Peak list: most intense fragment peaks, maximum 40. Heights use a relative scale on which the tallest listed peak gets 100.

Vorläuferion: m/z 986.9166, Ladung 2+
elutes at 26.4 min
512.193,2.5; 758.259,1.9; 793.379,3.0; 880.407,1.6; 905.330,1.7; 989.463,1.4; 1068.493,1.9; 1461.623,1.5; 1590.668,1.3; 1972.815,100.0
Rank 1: [Gln->pyro-Glu]-QAEAEMDFSTSPEAPHDK
Match confidence: fairly high, 90%
Mass error: +1.5 ppm | Bonds covered: 6 of 17 | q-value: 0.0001 | Source protein: Guanylate kinase (PDIGIT_LOCUS11848, A0A9W4UMJ0) | Organism: Periconia digitata | Measured neutral mass: 1971.819 Da | Residues whose order the peaks leave open: Q1-A4, M6-D7, S9-T10, P12-K18
Peak annotations: {"y7": 793.38, "y8": 880.41, "y10": 1068.49, "y13": 1461.62, "y14": 1590.67, "b5": 512.19, "b7": 758.26, "b8": 905.33, "precursor": 1972.82}

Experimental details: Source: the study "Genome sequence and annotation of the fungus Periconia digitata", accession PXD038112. organism=Periconia digitata. Sample details: strain: Y3 (CNCM I-4278); material: mycelium. The protease used was trypsin. The instrument was timsTOF Pro.